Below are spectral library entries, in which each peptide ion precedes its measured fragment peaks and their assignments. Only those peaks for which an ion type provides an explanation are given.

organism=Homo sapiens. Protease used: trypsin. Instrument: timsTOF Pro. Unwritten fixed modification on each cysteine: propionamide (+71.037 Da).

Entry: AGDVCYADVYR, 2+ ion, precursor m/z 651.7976
244.096 24 b3
310.125 8 int(CY-CO)
338.117 6 int(CY)
338.187 9 y2
343.166 7 b4
409.156 8 int(CYA)
437.253 20 y3
480.719 9 y7++
552.277 28 y4
623.316 63 y5
786.379 95 y6
960.425 100 y7
1059.504 8 y8
Est. probability: 0.99

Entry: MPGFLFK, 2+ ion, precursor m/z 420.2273
294.183 23 y2
611.350 50 y5
708.401 100 y6
Est. probability: 0.90